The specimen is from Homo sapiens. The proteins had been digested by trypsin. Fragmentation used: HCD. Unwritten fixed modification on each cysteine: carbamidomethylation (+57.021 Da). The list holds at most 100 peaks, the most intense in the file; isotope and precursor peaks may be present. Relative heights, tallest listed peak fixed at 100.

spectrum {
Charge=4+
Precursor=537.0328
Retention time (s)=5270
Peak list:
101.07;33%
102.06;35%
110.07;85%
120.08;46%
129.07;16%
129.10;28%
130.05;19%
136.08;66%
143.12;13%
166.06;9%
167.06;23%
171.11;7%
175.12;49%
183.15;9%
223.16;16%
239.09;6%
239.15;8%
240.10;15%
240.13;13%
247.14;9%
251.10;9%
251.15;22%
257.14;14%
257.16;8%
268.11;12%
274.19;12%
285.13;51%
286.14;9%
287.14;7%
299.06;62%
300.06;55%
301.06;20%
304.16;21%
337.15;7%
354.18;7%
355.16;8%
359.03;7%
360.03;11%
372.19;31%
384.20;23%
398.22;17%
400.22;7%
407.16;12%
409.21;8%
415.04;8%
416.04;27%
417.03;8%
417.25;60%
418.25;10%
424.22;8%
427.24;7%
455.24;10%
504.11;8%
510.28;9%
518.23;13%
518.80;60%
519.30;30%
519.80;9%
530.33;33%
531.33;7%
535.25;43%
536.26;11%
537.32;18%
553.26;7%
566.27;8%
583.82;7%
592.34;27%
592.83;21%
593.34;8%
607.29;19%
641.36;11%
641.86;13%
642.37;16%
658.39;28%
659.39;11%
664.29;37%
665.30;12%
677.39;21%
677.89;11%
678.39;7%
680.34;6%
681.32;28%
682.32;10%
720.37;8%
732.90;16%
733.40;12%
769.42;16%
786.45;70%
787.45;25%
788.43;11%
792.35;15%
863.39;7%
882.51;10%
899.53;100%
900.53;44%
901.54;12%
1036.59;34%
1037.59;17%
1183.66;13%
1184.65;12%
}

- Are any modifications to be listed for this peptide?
  No reportable modification.

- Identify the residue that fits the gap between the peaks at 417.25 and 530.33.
  It works out to 113.08, which fits leucine or isoleucine (L/I) (residue mass 113.08).

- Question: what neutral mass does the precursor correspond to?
  2144.102 Da = 4 × (m/z − 1.00728).

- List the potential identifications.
  KQDYEQAVFHLQQLLER
P(correct): 0.99

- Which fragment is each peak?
  899.53 [y7], 110.07 [H immonium], 786.45 [y6], 136.08 [Y immonium], 518.80 [y8++], 417.25 [y3], 285.13 [FH internal], 175.12 [y1], 120.08 [F immonium], 900.53 [y7 isotope], 535.25 [b4], 664.29 [b5], 102.06 [E immonium], 1036.59 [y8], 530.33 [y4], 101.07 [Q immonium], 372.19 [b3], 519.30 [y8++ isotope], 658.39 [y5], 592.34 [y9++], 787.45 [y6 isotope], 384.20 [VFH internal], 251.15 [HL internal], 304.16 [y2], 677.39 [y11++], 592.83 [y9++ isotope], 398.22 [FHL internal], 1037.59 [y8 isotope], 769.42 [y6-NH3], 223.16 [HL-CO internal], 732.90 [y12-NH3++], 642.37 [y10++ isotope], 792.35 [b6], 143.12 [AV-CO internal], 641.86 [y10++], 240.13 [b2-NH3], 518.23 [b4-NH3], 1183.66 [y9], 901.54 [y7 2nd isotope], 665.30 [b5 isotope], 733.40 [y12-NH3++ isotope], 407.16 [QDY internal], 641.36 [y5-NH3], 536.26 [b4 isotope], 418.25 [y3 isotope], 882.51 [y7-NH3], 455.24 [AVFH internal], 519.80 [y8++ 2nd isotope], 286.14 [FH internal isotope], 247.14 [VF internal], 510.28 [y8-NH3++], 239.15 [b2-H2O], 593.34 [y9++ 2nd isotope], 355.16 [b3-NH3], 257.16 [b2], 583.82 [y9-NH3++], 863.39 [b7], 400.22 [y3-NH3], 531.33 [y4 isotope], 171.11 [AV internal], 287.14 [y2-NH3], 354.18 [b3-H2O], 680.34 [b11++]

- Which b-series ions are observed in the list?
  b2, b3, b4, b5, b6, b7 and b11.

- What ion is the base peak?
  It is y7 at m/z 899.53: the last 7 residues (LQQLLER), charge 1+.